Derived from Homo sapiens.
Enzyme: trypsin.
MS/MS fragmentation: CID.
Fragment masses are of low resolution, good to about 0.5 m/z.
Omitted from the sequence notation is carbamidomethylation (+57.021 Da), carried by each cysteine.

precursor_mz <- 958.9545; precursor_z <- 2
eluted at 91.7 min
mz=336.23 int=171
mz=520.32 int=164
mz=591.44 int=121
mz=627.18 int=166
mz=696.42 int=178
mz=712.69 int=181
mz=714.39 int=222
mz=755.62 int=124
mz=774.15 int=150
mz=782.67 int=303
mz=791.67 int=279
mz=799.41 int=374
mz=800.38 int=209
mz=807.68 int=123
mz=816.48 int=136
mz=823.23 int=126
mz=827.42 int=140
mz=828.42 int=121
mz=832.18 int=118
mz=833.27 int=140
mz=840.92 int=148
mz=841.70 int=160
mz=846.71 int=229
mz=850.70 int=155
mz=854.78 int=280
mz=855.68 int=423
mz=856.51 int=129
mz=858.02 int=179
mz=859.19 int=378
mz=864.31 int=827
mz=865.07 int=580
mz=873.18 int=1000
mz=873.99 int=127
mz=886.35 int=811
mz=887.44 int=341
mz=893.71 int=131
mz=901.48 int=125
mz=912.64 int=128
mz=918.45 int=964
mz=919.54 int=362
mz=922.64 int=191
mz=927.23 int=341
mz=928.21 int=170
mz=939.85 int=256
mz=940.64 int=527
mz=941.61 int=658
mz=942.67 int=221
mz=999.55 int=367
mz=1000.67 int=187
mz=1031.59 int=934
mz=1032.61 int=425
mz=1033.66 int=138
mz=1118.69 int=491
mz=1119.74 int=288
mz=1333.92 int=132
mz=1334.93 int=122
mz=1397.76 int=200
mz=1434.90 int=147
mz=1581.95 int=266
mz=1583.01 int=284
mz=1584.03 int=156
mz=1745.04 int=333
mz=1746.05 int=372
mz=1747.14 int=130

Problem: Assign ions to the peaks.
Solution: y3 +YPG (336.23); y8 (799.41); y9 +S (886.35); y10 +L (999.55); y14 (1397.76); b4 (520.32); b5 +A (591.44); b8 +NNV (918.45); b9 +L (1031.59); b10 +S (1118.69); b13 +GGT (1333.92); b14 +T (1434.90); b15 +M[Oxidation] (1581.95); b16 +Y (1745.04); b16^2 (873.18); b8-17 (901.48); b15^2 or a7 (791.67); y8 M+1 (800.38); y9 M+1 (887.44); b8 M+1 (919.54); y10 M+1 (1000.67); b9 M+1 (1032.61); b10 M+1 (1119.74); b13 M+1 (1334.93); b15 M+1 (1583.01); b16 M+1 (1746.05)

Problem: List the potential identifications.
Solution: KDLYANNVLSGGTTM[Oxidation]YPG, 0.98